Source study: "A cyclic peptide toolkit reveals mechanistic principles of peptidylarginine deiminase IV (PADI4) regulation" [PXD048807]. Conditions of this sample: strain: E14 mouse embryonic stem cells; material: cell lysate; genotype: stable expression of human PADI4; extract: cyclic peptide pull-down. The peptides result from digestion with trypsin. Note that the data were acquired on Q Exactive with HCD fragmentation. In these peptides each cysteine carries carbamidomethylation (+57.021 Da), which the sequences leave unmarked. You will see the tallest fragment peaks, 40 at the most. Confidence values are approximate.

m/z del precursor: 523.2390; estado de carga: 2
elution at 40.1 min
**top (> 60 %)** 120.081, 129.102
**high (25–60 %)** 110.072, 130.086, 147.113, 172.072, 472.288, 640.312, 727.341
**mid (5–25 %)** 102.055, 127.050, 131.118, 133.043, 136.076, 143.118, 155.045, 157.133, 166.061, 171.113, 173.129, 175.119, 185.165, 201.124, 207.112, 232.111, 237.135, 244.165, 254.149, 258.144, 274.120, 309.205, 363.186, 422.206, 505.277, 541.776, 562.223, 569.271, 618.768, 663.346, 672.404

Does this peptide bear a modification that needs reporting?
Yes, namely oxidation on M7.

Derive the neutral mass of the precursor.
That works out to 1044.463 Da: (m/z − 1.00728) × 2.

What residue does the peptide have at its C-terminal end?
That is lysine (K).

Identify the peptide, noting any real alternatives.
* GNFSAFM[+15.9949]QK, probability 90%

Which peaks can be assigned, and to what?
147.113 [y1], 422.206 [y3], 569.271 [y4], 640.312 [y5], 727.341 [y6], 172.072 [b2], 129.102 [y1-H2O], 130.086 [y1-NH3], 258.144 [y2-NH3], 505.277 [y4-CH4SO], 663.346 [y6-CH4SO], 155.045 [b2-NH3], 120.081 [F immonium]

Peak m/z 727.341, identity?
The signal at m/z 727.341 corresponds to y6, namely the last 6 residues (SAFMQK), charge 1+.

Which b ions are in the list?
b2.

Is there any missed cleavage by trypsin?
No.